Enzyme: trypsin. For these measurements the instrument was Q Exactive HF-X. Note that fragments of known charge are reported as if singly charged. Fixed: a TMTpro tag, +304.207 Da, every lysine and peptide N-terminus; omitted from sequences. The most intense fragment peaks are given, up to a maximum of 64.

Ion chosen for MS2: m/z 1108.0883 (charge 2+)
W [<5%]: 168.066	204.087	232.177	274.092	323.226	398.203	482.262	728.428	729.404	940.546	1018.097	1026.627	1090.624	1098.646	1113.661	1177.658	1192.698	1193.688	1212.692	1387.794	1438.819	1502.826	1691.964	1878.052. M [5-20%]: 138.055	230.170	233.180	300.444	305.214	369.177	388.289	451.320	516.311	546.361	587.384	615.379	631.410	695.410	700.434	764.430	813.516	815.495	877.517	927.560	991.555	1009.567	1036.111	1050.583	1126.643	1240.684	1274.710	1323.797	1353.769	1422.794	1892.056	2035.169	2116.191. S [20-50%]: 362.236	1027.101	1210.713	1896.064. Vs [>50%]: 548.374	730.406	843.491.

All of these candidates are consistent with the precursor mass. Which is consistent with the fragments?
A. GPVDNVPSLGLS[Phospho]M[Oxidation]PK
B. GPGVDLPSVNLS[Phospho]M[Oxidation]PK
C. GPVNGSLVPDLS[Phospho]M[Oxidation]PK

The answer is B.

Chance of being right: 99%
Matched peaks:
mz,ion
305.21,tag ion
362.24,b1
369.18,internal PGVD
398.20,internal PSVN
451.32,y1
482.26,internal PGVDL
516.31,b3
548.37,y2
587.38,a4
615.38,b4
631.41,y3-CH4SO
695.41,y3
730.41,b5
764.43,y4-H3PO4
815.50,a6
843.49,b6
877.52,y5-H3PO4
940.55,b7
991.56,y6-H3PO4
1009.57,b8-H2O
1090.62,y7-H3PO4
1098.65,a9
1126.64,b9
1177.66,y8-H3PO4
1212.69,a10
1240.68,b10
1274.71,y9-H3PO4
1353.77,b11
1387.79,y10-H3PO4
1422.79,b12-H3PO4
1502.83,y11-H3PO4